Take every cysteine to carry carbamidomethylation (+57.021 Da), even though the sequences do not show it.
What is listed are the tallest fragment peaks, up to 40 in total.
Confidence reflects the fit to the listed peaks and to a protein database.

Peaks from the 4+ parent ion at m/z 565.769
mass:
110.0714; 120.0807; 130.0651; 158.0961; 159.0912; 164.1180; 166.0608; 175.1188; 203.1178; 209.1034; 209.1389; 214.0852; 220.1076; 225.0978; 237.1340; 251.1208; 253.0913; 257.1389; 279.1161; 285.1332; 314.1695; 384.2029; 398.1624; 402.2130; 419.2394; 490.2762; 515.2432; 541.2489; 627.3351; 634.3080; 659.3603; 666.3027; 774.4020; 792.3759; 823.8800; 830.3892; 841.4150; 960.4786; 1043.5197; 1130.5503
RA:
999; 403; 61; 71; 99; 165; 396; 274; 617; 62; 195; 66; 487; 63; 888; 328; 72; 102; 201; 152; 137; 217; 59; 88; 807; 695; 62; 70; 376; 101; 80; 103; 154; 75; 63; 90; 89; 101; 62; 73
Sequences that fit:
  VHFMVSLDHSM(+15.99)WFHAPFR | very high
Chemical formula: C106H146N28O24S2; Calculated monoisotopic mass: 2259.0506 Da; Intensity explained: 75%; Cleavages seen: 11 of 17; Protein: Acyl-coenzyme A thioesterase 8 (ACOT8, O14734); Protein positions: 249-266; Taxon: Homo sapiens; Observed mass: 2259.047 Da; Order taken from the database: V1-H2, S6-D8, H9-M11, P16-F17
Labelled peaks:
- 110.0714: imm H
- 237.1340: b2
- 419.2394: y3
- 490.2762: y4
- 120.0807: imm F
- 627.3351: y5
- 251.1208: int(FM-CO)
- 175.1188: y1
- 384.2029: b3
- 279.1161: int(FM)
- 209.1389: a2
- 774.4020: y6
- 285.1332: int(HF)
- 314.1695: y5^2+
- 666.3027: y10^2+
- 257.1389: int(HF-CO)
- 634.3080: y10-CH4SO^2+
- 960.4786: y7
- 159.0912: imm W
- 402.2130: y3-NH3
- 1130.5503: y9-CH4SO
- 253.0913: int(DH)
- 225.0978: int(HS)
- 823.8800: y13^2+
- 515.2432: b4
- 1043.5197: y8-CH4SO
- 209.1034: int(HA)

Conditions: Source organism: Homo sapiens. The digesting enzyme was trypsin. Peptide fragmentation: HCD.